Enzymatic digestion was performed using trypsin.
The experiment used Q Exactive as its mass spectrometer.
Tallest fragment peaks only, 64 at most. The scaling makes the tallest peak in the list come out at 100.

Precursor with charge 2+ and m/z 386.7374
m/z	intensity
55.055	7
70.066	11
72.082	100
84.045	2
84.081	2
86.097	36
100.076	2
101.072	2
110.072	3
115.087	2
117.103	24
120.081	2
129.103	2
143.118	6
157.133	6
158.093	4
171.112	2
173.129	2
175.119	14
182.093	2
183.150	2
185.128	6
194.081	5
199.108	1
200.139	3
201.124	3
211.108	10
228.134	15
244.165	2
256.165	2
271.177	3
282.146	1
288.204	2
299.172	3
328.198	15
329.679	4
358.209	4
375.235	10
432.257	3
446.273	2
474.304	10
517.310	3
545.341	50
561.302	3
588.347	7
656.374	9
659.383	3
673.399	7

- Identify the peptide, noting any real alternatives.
  VQAVSLR
Confidence: 99%

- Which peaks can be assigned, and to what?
  immonium V 72.08 | immonium Q-NH3 84.05 | immonium L/I 86.10 | immonium Q 101.07 | internal AV-CO 143.12 | y1-NH3 158.09 | internal AV 171.11 | internal SL-CO 173.13 | y1 175.12 | a2 200.14 | internal SL 201.12 | b2-NH3 211.11 | b2 228.13 | a3 271.18 | b3-NH3 282.15 | y2 288.20 | b3 299.17 | y6-H2O(2+) 328.20 | y3-NH3 358.21 | y3 375.24 | y4 474.30 | y5 545.34 | y6-NH3 656.37 | y6 673.40

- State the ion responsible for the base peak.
  The ion at m/z 72.082 is immonium V, corresponding to the immonium ion of valine.